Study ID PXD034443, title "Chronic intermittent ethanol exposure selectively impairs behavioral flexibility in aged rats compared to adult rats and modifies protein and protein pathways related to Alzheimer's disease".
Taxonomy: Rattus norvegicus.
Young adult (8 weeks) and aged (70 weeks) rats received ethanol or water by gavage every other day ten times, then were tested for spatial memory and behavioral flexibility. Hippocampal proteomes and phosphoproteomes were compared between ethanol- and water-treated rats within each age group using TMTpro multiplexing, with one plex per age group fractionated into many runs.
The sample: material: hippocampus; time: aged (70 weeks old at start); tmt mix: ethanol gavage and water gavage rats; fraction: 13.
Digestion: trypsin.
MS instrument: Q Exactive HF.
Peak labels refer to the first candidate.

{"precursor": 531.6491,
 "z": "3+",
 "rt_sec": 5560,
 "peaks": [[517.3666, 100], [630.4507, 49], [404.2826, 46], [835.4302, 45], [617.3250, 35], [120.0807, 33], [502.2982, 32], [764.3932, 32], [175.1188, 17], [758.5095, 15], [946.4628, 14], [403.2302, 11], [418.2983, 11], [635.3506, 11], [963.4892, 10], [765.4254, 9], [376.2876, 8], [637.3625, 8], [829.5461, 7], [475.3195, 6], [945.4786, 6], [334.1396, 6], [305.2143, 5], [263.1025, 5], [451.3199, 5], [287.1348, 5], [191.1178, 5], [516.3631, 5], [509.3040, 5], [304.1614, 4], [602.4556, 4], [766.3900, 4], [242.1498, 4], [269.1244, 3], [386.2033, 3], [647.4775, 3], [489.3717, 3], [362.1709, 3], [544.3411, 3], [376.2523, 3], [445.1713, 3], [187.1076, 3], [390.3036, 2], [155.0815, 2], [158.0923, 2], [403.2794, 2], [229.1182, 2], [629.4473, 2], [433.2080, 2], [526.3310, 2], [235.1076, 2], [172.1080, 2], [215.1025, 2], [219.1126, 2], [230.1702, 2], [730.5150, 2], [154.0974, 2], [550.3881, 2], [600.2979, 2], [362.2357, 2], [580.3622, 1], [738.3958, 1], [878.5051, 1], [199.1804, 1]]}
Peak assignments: 175.1188 -> y1+ +R; 304.1614 -> y2+ +E; 403.2302 -> y3+ +V; 502.2982 -> y4+ +V; 617.3250 -> y5+ +D; 764.3932 -> y6+ +F; 835.4302 -> y7+ +A; 963.4892 -> y8+ +Q; 404.2826 -> b1+ +(+304.21)-V; 517.3666 -> b2+ +L; 630.4507 -> b3+ +L; 758.5095 -> b4+ +Q; 829.5461 -> b5+ +A; 158.0923 -> y1-NH3+; 287.1348 -> y2-NH3+; 386.2033 -> y3-NH3+; 600.2979 -> y5-NH3+; 945.4786 -> y8-H2O+; 946.4628 -> y8-NH3+; 376.2876 -> a1+; 489.3717 -> a2+; 602.4556 -> a3+; 730.5150 -> a4+; 187.1076 -> DV-CO internal; 191.1178 -> AF-CO internal; 215.1025 -> DV internal; 219.1126 -> AF internal; 229.1182 -> VE internal; 235.1076 -> FD-CO internal; 242.1498 -> LQ internal; 263.1025 -> FD internal; 334.1396 -> AFD internal; 362.1709 -> FDV internal; 433.2080 -> AFDV internal; 120.0807 -> immonium F; 305.2143 -> tag ion
Candidates, best first: {"(+304.21)-VLLQAFDVVER": "99%"}
Mods: a TMTpro tag on the N-terminus
Formula: C67[13C]7H122N16[15N]2O20
Monoisotopic mass: 1591.9258 Da
Precursor error: -0.2 ppm
Share of listed intensity explained: 84%
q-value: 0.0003
Source protein: TGF-beta activated kinase 1/MAP3K7 binding protein 1 (Tab1, A0A0U1RRU5)
Residues: 156-166
Organism: Rattus norvegicus
Residues the ladder does not order: none